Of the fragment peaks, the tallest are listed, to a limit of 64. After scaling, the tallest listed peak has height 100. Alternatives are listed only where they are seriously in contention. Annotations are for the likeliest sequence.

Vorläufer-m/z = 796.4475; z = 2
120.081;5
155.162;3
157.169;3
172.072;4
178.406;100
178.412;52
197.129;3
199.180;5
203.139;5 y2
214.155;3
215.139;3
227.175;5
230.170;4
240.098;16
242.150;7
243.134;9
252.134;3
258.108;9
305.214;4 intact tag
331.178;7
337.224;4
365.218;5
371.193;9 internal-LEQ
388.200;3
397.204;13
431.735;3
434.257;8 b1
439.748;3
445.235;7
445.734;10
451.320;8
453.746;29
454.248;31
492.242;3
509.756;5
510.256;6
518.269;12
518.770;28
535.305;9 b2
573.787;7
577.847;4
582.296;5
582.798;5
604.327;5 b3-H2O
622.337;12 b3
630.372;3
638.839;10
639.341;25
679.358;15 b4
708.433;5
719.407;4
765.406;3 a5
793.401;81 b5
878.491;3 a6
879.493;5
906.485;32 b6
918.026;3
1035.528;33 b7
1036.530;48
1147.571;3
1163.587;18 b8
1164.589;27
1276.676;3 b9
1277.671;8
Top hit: [+304.2071]-ETSGNLEQLLLA
Posterior probability: 99%
Next best: n/a
Modifications: a TMTpro tag on the N-terminus; Formula: C63[13C]7H119N15[15N]2O24; Calculated monoisotopic mass: 1590.8789 Da; Intensity explained: 30%; Bonds covered: 10 of 11; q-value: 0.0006; Protein match: Annexin A5 (ANXA5, P08758); Location: 228-239; Species: Homo sapiens; Observed mass: 1590.880 Da; Cleavage: one end was not made by the enzyme

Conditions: The origin of the sample is Homo sapiens. Conditions of this sample: strain: HCT116; material: cell lysate; extract: soluble fraction after 48-58 °C heat gradient; multiplexed treatments: water control, O-acetyl-ADP-ribose, ADP-ribose, nicotinamide, NAD, AMP (1 mM each). Enzyme: trypsin. Run on Orbitrap Fusion Lumos, fragmented with HCD.